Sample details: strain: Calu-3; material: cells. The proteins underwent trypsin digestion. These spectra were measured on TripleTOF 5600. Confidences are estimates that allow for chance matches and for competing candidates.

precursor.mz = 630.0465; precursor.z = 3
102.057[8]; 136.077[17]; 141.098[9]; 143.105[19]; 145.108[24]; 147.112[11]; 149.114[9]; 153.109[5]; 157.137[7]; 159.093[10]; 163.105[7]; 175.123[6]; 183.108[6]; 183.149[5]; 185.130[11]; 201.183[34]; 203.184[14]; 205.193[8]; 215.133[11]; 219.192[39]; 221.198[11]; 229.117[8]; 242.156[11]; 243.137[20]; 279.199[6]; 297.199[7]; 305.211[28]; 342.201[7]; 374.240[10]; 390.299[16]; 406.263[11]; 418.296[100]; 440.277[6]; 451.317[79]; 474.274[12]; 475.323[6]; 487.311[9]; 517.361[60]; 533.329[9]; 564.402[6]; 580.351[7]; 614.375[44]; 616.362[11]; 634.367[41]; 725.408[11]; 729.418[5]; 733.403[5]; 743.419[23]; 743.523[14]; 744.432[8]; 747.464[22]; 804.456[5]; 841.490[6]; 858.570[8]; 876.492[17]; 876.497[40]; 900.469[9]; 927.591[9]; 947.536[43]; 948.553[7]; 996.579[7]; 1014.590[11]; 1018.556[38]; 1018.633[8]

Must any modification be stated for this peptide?
Yes, the peptide bears an iTRAQ 8-plex tag on the N-terminus and an iTRAQ 8-plex tag on K11.

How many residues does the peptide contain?
Residues: 11.

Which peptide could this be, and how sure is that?
  (+304.21)-IVLLDSSLEYK(+304.21): confident, 99%

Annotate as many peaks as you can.
136.077 Imm-Y
305.211 whole tag
342.201 internal LLD
390.299 a1+
418.296 b1+
451.317 y1+
517.361 b2+
614.375 y2+
725.408 y3-H2O+
743.419 y3+
743.523 b4+
858.570 b5+
927.591 b6-H2O+
1014.590 b7-H2O+

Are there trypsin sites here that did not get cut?
No site was missed.

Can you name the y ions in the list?
y1, y2 and y3.

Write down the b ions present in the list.
b1, b2, b4 and b5.

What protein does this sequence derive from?
T-complex protein 1 subunit gamma (CCT3, P49368), residues 238 to 248.